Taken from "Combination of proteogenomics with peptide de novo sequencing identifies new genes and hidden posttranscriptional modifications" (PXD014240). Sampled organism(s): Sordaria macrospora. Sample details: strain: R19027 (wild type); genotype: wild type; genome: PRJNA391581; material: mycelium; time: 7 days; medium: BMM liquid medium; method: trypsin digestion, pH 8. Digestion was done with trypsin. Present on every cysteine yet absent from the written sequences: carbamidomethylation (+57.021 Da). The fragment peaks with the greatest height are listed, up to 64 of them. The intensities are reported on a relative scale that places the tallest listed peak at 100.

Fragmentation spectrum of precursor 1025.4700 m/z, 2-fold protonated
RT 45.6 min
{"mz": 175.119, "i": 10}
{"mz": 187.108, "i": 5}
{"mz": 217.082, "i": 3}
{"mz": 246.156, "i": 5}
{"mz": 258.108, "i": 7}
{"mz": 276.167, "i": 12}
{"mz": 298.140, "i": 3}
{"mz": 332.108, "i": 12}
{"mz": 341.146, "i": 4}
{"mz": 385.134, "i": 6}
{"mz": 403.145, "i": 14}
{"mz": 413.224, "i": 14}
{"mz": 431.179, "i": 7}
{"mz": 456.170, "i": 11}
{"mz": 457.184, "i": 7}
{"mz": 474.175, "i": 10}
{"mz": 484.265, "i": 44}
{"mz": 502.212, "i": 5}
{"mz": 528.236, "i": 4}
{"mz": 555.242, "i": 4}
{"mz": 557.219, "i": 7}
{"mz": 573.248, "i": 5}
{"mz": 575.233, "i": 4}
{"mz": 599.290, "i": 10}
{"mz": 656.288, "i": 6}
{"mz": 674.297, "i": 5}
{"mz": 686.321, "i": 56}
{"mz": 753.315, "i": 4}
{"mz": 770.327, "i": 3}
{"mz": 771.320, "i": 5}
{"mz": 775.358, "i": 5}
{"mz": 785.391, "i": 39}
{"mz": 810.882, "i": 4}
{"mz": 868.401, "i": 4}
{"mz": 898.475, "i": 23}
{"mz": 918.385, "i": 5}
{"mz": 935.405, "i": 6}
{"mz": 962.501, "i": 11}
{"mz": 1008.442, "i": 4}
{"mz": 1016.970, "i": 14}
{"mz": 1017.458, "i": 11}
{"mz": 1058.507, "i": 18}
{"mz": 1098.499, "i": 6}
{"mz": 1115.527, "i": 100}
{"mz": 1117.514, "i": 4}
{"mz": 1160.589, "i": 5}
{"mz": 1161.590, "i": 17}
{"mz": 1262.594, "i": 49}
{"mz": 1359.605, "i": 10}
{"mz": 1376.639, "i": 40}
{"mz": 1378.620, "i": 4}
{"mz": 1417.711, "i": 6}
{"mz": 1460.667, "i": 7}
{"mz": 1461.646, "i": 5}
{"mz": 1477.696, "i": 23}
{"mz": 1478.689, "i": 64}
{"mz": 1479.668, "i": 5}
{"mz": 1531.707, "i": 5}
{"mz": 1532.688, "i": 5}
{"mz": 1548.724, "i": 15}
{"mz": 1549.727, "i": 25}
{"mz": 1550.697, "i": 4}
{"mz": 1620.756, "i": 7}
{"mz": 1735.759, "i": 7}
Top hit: VSEDAATNFGCIVSDAHTR
ID confidence: 0.99
Formula: C84H132N26O32S
Theoretical neutral mass: 2048.9222 Da
Bond coverage: 16 of 18
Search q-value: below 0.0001
From protein: Mannose-1-phosphate guanyltransferase (SMACR_06963, A0A8S8ZJ48)
Organism: Sordaria macrospora
Order taken from the database: V1-S2, E3-D4
Peak labels:
| m/z | ion |
|---|---|
| 175.119 | y1 +R |
| 276.167 | y2 +T |
| 413.224 | y3 +H |
| 484.265 | y4 +A |
| 599.290 | y5 +D |
| 686.321 | y6 +S |
| 785.391 | y7 +V |
| 898.475 | y8 +I |
| 1058.507 | y9 +C |
| 1115.527 | y10 +G |
| 1262.594 | y11 +F |
| 1376.639 | y12 +N |
| 1477.696 | y13 +T |
| 1548.724 | y14 +A |
| 187.108 | b2 +VS |
| 431.179 | b4 +ED |
| 502.212 | b5 +A |
| 573.248 | b6 +A |
| 674.297 | b7 +T |
| 935.405 | b9 +NF |
| 1098.499 | y10-NH3 |
| 1359.605 | y12-NH3 |
| 1460.667 | y13-NH3 |
| 1531.707 | y14-NH3 |
| 298.140 | b3-H2O |
| 555.242 | b6-H2O |
| 656.288 | b7-H2O |
| 770.327 | b8-H2O |
| 771.320 | b8-NH3 |
| 918.385 | b9-NH3 |
| 217.082 | internal SE |
| 258.108 | internal DAA |
| 332.108 | internal SED |
| 403.145 | internal SEDA |
| 1549.727 | y14 isotope |